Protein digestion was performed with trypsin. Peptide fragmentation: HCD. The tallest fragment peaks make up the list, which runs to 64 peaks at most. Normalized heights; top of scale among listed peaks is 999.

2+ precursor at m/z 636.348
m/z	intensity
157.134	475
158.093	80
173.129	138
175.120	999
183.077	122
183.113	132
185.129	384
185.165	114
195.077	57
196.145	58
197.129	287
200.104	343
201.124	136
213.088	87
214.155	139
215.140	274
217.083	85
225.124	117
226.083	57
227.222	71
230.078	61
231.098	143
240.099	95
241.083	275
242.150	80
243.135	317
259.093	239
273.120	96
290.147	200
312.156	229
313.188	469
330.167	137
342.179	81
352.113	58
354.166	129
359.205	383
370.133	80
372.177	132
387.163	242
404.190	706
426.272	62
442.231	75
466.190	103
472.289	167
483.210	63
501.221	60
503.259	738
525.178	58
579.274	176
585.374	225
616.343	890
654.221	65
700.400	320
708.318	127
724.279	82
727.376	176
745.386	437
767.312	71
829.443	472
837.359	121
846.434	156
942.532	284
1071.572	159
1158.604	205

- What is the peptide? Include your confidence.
  LSELEDLLPSR, very strong

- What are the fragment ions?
  y1-NH3 158.093, a2 173.129, y1 175.120, b2-H2O 183.113, b2 201.124, b3-H2O 312.156, b3 330.167, y3-NH3 342.179, int. ELE-H2O 354.166, y3 359.205, int. ELE 372.177, y4 472.289, y5 585.374, y6 700.400, y7 829.443, y8 942.532, y9 1071.572, y10 1158.604

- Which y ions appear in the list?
  y1, y3, y4, y5, y6, y7, y8, y9 and y10.

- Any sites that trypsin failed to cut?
  Missed sites: 0.

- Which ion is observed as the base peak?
  Ion: y1. m/z: 175.120. Corresponds to the last residue (R), charge 1+.